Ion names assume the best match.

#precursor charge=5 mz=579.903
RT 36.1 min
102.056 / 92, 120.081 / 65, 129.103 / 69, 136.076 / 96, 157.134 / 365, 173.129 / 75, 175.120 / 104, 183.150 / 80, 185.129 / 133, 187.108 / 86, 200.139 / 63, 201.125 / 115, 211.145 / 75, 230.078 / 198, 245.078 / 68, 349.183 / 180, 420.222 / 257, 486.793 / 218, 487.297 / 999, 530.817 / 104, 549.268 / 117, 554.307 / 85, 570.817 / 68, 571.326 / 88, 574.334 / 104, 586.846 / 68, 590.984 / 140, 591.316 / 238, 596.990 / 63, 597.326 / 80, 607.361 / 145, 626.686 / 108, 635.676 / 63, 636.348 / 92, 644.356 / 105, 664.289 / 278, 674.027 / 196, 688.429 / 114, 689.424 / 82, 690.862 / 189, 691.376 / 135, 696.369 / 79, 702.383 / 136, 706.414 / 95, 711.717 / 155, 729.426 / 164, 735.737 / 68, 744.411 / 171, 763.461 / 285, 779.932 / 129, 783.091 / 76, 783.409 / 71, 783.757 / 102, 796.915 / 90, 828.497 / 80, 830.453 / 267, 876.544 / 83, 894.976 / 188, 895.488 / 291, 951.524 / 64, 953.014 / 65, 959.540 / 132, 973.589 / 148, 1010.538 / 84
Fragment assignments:
- y6, 664.289
- y4, 420.222
- b17(3+), 674.027
- b11(2+), 690.862
- y3, 349.183
- b18(3+), 711.717
- y5, 549.268
- b2, 201.125
- y1, 175.120
- imm Y, 136.076
- imm E, 102.056
- b13(2+), 796.915
- b17(2+), 1010.538
- b20(3+), 783.091
- a2, 173.129
- imm F, 120.081
- b16(2+), 953.014
- b16(3+), 635.676
ID: LSDRYITDRFLPDKAIDLVDEASSR 90%
Chemical formula: C126H203N35O43; Monoisotopic mass: 2894.4774 Da; Intensity explained: 25%; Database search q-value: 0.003; Measured neutral mass: 2894.479 Da; Order taken from the database: L1-S2, D3-L11, P12-D13, K14-I16

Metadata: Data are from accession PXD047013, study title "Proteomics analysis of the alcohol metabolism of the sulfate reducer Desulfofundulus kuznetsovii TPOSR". In terms of species, the sample is from Desulfofundulus sp. TPOSR. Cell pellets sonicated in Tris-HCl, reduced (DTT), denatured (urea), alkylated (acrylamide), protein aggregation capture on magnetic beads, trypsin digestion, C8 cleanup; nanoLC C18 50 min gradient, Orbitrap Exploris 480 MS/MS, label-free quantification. The digestion used trypsin. Fragmentation was carried out by HCD, with Orbitrap Exploris 480 as the instrument.